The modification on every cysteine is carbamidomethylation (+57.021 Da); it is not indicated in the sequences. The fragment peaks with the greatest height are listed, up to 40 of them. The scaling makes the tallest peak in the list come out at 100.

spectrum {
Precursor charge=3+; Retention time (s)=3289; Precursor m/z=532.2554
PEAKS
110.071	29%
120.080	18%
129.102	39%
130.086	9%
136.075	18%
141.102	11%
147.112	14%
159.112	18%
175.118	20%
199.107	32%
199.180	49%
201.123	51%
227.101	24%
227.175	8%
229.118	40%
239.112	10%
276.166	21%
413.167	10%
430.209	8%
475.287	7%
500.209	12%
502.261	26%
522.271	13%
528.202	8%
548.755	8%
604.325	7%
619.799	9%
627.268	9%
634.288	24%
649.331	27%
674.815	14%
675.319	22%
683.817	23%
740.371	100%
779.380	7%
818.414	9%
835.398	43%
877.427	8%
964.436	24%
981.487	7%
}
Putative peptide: VEVSSDTHPFYTGR
Confidence: 90%
Other candidates: none found
PTMs: none
Calculated mass: 1593.7423 Da
Bond coverage: 5 of 13
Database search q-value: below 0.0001
From protein: Large ribosomal subunit protein bL31B (rpmE2, A0ABM5M075)
Species: Bacillus atrophaeus
Observed mass: 1593.744 Da
Peak annotations: 175.118 is y1, 740.371 is y6, 877.427 is y7, 634.288 is y11^2, 683.817 is y12^2, 229.118 is b2, 430.209 is y7-18^2, 674.815 is y12-18^2, 201.123 is a2, 239.112 is int TH, 110.071 is Imm-H, 120.080 is Imm-F, 136.075 is Imm-Y, 675.319 is y12-18^2 iso1

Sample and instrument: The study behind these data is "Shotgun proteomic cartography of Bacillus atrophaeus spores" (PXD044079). Organism of origin: Bacillus atrophaeus ATCC 9372. Experimental condition: strain: ATCC 9372; material: spores; extract: SDS-PAGE single band, trypsin digest. Enzyme used for proteolysis: trypsin. Analysis was carried out on Q Exactive HF.